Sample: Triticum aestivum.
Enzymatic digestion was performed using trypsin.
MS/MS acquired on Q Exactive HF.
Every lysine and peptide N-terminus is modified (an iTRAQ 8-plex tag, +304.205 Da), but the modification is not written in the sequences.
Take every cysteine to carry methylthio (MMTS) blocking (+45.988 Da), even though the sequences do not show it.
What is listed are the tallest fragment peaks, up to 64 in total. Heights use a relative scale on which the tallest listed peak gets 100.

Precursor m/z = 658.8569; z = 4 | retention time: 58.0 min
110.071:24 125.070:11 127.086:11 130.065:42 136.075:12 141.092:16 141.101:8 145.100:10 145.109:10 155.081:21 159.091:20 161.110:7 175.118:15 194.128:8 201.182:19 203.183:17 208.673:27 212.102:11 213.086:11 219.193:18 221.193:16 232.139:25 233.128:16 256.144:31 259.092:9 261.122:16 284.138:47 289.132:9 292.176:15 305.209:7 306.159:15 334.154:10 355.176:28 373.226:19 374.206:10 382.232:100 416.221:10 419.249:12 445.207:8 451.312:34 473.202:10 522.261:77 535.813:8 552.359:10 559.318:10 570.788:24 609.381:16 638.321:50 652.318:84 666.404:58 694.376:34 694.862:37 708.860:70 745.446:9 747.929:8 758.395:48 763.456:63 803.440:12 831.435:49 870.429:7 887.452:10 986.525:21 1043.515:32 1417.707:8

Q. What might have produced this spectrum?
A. NFQHPDPYIVPWAPGGTK
Chance of being right: 0.99

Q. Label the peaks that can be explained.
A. {"110.071": "imm. H", "127.086": "internal-PG-CO", "136.075": "imm. Y", "155.081": "internal-PG", "159.091": "imm. W", "212.102": "internal-PGG", "213.086": "internal-PD", "233.128": "internal-PY-CO", "256.144": "internal-PW-CO", "261.122": "internal-PY", "284.138": "internal-PW", "305.209": "tag ion", "355.176": "internal-PWA", "373.226": "y5-H2O(2+)", "374.206": "internal-PYI", "382.232": "y5(2+)", "416.221": "b4(2+)", "419.249": "b1", "451.312": "y1", "473.202": "internal-PDPY", "522.261": "b6(2+)", "552.359": "y2", "559.318": "y8(2+)", "570.788": "b7(2+)", "609.381": "y3", "652.318": "b8(2+)", "666.404": "y4", "694.376": "b3", "708.860": "b9(2+)", "745.446": "y5-H2O", "758.395": "b10(2+)", "763.456": "y5", "803.440": "a4", "831.435": "b4", "1043.515": "b6"}

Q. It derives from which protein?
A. NADH dehydrogenase [ubiquinone] 1 beta subcomplex subunit 9 (LOC123166843, A0A1D6CQ74), residues 75 to 92.

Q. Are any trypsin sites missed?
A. No missed cleavages.